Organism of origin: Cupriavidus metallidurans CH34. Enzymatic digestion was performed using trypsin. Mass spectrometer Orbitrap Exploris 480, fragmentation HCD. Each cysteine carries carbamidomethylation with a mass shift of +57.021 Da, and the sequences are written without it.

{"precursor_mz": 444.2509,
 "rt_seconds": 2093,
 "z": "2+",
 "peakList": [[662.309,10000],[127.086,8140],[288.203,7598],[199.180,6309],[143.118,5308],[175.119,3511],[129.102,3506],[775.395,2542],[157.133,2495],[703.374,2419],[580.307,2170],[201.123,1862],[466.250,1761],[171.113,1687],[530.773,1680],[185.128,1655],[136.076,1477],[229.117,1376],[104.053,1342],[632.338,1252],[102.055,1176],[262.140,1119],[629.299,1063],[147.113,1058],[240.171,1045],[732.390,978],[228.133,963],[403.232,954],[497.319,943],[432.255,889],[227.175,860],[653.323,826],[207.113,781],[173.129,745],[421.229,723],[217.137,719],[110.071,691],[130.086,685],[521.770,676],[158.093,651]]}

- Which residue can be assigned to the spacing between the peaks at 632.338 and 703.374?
  The gap comes to 71.036. The residue that fits is alanine (A), residue mass 71.037.

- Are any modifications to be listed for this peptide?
  No modifications to list.

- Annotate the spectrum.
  {"175.119": "y1", "432.255": "y4", "632.338": "y6", "703.374": "y7", "185.128": "b2", "158.093": "y1-NH3", "157.133": "a2", "102.055": "immonium E"}

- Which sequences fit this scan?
  ALAAEIGSR
Conf.: 0.98
Other possibilities: none found

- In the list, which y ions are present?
  y1, y4, y6 and y7.

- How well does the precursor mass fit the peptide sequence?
  The theoretical m/z is 444.2509, which gives an error of 0.0 ppm.